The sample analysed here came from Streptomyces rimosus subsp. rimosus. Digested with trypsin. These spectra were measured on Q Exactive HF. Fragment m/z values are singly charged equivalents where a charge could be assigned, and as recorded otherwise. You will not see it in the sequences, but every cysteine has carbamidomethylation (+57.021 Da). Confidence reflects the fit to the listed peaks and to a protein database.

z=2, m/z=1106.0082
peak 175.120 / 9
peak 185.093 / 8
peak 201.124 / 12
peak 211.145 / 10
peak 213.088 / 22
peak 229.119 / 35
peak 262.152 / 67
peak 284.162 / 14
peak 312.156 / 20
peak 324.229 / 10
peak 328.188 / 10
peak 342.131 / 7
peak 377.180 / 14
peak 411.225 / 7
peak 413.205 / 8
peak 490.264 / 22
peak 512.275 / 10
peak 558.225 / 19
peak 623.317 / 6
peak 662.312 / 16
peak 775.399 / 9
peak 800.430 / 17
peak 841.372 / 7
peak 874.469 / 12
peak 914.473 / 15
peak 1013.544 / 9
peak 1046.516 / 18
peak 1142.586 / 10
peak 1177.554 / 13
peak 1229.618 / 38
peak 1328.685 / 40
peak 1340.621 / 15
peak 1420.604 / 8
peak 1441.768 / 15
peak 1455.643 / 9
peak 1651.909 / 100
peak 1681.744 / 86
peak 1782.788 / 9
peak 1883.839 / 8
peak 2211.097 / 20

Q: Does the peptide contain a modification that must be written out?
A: Yes, it carries deamidation on N18.

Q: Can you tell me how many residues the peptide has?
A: Number of residues: 20.

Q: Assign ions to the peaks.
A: y1 = 175.120; a2 = 201.124; b2 = 229.119; y2 = 262.152; b3 = 328.188; internal PED = 342.131; y3 = 377.180; b4-H2O = 411.225; y4 = 490.264; b5-H2O = 512.275; y6 = 662.312; y7 = 775.399; y15²⁺ = 841.372; y8 = 874.469; y10 = 1046.516; y11 = 1177.554; y12 = 1340.621; y13 = 1455.643; y15 = 1681.744; y16 = 1782.788; y17 = 1883.839

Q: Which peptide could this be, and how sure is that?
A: VEVTTPEDYMGDVIGDIN[Deamidated]SR
Posterior probability: 0.99

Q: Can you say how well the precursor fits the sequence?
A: The deviation from the calculated m/z of 1106.0097 is -1.4 ppm.

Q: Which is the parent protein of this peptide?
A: Elongation factor G (fusA1, A0ABY3Z3I9), residues 620 to 639.

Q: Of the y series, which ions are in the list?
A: y1, y2, y3, y4, y6, y7, y8, y10, y11, y12, y13, y15, y16 and y17.